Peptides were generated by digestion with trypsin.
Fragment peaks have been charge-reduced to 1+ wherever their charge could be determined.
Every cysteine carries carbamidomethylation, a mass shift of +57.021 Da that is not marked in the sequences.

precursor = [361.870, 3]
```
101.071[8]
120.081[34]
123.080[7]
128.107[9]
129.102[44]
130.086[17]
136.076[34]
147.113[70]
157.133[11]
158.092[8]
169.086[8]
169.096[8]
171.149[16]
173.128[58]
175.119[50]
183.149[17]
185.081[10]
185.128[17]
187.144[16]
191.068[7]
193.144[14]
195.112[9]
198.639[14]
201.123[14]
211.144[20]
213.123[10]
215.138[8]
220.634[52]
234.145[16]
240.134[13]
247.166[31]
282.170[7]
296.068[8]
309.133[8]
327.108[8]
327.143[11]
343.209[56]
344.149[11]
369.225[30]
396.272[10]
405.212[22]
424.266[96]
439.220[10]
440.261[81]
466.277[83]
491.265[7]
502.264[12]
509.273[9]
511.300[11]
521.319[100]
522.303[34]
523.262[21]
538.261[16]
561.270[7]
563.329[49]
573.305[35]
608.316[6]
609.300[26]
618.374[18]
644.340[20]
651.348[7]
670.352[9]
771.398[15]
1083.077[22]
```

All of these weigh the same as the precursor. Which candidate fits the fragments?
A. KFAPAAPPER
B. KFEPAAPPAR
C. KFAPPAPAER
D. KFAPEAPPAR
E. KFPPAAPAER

Choice B (KFEPAAPPAR).

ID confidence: 99%
Matched peaks:
m/z 175.12: y1 +R
m/z 343.21: y3 +PA
m/z 440.26: y4 +P
m/z 220.63: y4^2
m/z 511.30: y5 +A
m/z 405.21: b3 +KFE
m/z 502.26: b4 +P
m/z 573.31: b5 +A
m/z 644.34: b6 +A
m/z 158.09: y1-17
m/z 240.13: internal-PAA
m/z 120.08: imm F